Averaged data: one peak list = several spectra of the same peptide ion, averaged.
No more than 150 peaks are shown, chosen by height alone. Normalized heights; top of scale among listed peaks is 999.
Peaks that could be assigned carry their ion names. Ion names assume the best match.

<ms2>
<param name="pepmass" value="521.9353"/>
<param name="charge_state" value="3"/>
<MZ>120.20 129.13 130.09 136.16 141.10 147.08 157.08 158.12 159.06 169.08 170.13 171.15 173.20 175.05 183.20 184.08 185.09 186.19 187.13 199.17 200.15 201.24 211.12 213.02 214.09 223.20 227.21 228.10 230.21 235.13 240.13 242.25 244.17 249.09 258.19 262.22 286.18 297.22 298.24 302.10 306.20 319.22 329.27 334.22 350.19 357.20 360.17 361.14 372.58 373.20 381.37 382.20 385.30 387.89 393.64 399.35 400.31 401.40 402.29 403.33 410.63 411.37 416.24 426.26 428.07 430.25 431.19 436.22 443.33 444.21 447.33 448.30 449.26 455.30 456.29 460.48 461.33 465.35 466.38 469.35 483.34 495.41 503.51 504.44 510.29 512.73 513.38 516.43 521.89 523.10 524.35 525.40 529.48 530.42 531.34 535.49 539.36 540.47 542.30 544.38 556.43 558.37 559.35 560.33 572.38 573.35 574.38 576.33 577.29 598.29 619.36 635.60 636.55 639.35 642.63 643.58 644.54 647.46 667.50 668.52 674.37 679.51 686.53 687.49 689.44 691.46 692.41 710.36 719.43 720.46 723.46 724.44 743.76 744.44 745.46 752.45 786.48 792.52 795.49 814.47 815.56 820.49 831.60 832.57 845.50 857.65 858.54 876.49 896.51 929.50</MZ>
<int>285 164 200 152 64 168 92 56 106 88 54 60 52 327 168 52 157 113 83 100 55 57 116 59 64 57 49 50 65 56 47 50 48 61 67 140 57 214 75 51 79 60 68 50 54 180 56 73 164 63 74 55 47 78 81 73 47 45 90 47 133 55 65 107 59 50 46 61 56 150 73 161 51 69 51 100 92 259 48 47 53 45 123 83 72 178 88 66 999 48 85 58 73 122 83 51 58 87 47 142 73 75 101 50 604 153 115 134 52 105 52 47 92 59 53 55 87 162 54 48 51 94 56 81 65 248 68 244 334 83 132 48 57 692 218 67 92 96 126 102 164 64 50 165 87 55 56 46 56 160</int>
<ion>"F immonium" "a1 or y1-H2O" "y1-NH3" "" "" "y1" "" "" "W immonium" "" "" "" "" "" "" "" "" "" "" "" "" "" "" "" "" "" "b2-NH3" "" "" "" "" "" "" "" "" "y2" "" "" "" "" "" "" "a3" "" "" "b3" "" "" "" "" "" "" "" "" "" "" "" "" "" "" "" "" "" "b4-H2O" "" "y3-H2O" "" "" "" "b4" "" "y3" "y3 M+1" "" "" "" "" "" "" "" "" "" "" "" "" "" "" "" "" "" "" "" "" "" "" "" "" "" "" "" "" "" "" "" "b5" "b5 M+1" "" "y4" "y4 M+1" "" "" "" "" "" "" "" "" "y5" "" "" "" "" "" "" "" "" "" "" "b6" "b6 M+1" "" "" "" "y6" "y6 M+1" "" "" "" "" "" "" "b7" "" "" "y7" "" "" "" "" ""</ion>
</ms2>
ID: RSLSQFTPAQWDK (0.99)
Modifications: none
Molecular formula: C70H106N20O21
Explained intensity: 28%

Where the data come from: The biological source of the sample is Zea mays. Peptide fragmentation: HCD. The fragment scans are low resolution (about ±0.5 m/z).